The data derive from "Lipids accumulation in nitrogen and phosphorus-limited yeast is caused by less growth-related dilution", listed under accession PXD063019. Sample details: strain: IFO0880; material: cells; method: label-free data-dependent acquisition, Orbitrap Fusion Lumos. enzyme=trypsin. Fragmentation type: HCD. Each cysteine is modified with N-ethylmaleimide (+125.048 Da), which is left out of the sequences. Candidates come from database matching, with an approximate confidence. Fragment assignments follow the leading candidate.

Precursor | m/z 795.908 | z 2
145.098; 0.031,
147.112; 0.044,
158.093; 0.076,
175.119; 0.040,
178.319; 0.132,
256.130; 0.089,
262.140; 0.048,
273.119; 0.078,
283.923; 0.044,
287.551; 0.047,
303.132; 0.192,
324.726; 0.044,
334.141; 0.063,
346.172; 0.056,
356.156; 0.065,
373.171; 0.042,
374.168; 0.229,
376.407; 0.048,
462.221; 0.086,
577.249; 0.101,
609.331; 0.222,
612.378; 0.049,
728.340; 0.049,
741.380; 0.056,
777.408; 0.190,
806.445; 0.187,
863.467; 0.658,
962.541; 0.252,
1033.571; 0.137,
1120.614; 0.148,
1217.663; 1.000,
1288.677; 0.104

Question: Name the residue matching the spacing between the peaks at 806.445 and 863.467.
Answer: The residue matching the gap of 57.022 is glycine (G), residue mass 57.021.

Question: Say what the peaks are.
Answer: 147.11 -> y1, 806.45 -> y7, 863.47 -> y8, 962.54 -> y9, 1033.57 -> y10, 1120.61 -> y11, 1217.66 -> y12, 609.33 -> y12²⁺, 1288.68 -> y13, 303.13 -> b3, 374.17 -> b4, 356.16 -> b4-H2O, 346.17 -> a4, 256.13 -> int. APS, 273.12 -> int. SNA

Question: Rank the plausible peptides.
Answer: TSNAPSAVGPYSQAIK
ID confidence: confident